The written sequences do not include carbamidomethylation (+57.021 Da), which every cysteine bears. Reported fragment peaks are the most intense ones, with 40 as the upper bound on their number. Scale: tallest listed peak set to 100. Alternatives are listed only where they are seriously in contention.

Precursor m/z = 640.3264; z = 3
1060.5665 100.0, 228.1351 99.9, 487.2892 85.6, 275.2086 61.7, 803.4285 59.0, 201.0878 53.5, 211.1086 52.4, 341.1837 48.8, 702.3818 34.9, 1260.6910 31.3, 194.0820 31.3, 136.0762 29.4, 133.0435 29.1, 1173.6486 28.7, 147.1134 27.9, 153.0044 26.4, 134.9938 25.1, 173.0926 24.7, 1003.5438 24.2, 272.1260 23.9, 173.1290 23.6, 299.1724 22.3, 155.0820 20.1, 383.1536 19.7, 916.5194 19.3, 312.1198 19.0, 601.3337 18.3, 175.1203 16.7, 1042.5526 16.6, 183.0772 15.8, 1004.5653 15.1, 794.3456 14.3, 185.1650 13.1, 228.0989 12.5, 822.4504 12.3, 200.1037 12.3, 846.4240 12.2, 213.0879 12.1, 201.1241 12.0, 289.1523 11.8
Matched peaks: 147.1134 y1 +K | 275.2086 y2 +K | 487.2892 y4 +PD | 601.3337 y5 +N | 702.3818 y6 +T | 803.4285 y7 +T | 916.5194 y8 +L | 1003.5438 y9 +S | 1060.5665 y10 +G | 1173.6486 y11 +L | 1260.6910 y12 +S | 846.4240 y16^2 | 228.1351 b2 +VQ | 299.1724 b3 +A | 1042.5526 y10-H2O | 211.1086 b2-NH3 | 173.0926 int. AE-CO | 173.1290 int. SL-CO | 183.0772 int. AE-H2O | 200.1037 int. QA | 201.0878 int. AE | 201.1241 int. SL | 213.0879 int. PD | 272.1260 int. AEA | 341.1837 int. PDK | 133.0435 imm. C(cam)
Candidate: VQAEACSLGSLTTNPDKK
Posterior probability: 99%
Other contenders: none found
Modifications: only the fixed ones
Chemical formula: C79H135N23O30S
Calculated mass: 1917.9466 Da
Intensity explained: 78%
Backbone bonds with an ion: 13 of 17
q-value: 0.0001
Source protein: Exported protein (KsCSTR_20780, Q1Q2W2)
Location: 411-428
Organism: Kuenenia stuttgartiensis
Measured neutral mass: 1917.957 Da

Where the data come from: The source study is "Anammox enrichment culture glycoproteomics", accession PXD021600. Species listed for the study: Candidatus Kuenenia stuttgartensis and Candidatus Brocadia sapporoensis. Enzyme: trypsin. Recorded with HCD fragmentation (instrument: Q Exactive).